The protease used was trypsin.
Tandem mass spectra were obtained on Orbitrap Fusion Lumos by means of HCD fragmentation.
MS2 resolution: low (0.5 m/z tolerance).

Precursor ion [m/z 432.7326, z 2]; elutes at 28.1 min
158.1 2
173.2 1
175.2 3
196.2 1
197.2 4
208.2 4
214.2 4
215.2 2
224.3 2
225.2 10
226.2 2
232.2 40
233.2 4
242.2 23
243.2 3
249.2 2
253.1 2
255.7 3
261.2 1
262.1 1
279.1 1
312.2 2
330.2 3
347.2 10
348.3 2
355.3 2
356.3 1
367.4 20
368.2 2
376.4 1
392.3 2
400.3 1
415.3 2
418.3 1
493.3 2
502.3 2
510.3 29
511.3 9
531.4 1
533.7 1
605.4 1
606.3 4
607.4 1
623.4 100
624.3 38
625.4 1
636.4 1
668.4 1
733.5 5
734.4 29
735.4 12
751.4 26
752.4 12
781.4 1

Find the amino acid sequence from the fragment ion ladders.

The precursor at m/z 432.7326 with charge 2+ has a neutral mass of 863.451 Da.

The y series goes from the C-terminus, and its starting value is water plus a proton (19.018):
y1 175.2: +156.2 = R
y2 232.2: +57.0 = G
y3 347.2: +115.0 = D
y4 510.3: +163.1 = Y
y5 623.4: +113.1 = L/I
y6 751.4: +128.0 = K/Q
Final y -> MH+: 113.1 = L/I

For the matched peptide, IQLYDGR, the calculated mass is 863.450 Da. Telling L from I or K from Q takes more than these masses.

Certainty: very strong
Fragment annotation: 623.4 y5, 232.2 y2, 624.3 y5 isotope, 734.4 y6-NH3, 510.3 y4, 751.4 y6, 242.2 b2, 367.4 y6-H2O(2+), 735.4 y6-NH3 isotope, 752.4 y6 isotope, 225.2 b2-NH3, 347.2 y3, 511.3 y4 isotope, 733.5 y6-H2O, 606.3 y5-NH3, 330.2 y3-NH3, 255.7 y4(2+), 175.2 y1, 493.3 y4-NH3, 607.4 y5-NH3 isotope